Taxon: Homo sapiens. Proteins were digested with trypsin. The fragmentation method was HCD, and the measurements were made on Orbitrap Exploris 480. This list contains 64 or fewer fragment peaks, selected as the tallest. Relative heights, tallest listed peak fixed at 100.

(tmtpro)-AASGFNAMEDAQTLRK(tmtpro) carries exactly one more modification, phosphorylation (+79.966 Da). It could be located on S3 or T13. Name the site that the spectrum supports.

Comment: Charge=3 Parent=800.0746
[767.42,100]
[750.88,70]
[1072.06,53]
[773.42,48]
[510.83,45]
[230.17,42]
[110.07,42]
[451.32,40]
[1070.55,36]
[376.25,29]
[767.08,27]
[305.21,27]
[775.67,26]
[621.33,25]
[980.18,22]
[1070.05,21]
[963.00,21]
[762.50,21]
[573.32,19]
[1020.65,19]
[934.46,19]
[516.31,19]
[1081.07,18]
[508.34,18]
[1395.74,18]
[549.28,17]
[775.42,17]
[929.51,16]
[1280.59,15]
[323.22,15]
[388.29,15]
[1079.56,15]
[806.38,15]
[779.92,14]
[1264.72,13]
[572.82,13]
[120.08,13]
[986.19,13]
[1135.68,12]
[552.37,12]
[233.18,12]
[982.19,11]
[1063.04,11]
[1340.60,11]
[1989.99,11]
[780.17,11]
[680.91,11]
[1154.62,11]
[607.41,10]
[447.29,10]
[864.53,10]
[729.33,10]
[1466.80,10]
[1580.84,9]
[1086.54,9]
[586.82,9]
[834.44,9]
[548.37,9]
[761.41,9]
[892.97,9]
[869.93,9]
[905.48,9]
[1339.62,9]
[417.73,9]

Result: site S3, (tmtpro)-AAS(ph)GFNAMEDAQTLRK(tmtpro). Ion(s) y_6++ at 510.83, y_6+ at 1020.65 and y_8+ at 1264.72: match for S3, no match for T13.

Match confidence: almost certain, 99%
What each peak is:
* 767.42 = prec-H3PO4+++
* 510.83 = y_6++
* 451.32 = y_1+
* 376.25 = b_1+
* 305.21 = cleaved tag
* 963.00 = y_15-H3PO4++
* 1020.65 = y_6+
* 516.31 = b_3-H3PO4+
* 1280.59 = b_10-H3PO4+
* 1264.72 = y_8+
* 120.08 = immonium F
* 1135.68 = y_7+
* 447.29 = b_2+
* 1466.80 = y_10+
* 1580.84 = y_11+
* 834.44 = b_6-H3PO4+
* 892.97 = y_13++
* 905.48 = b_7-H3PO4+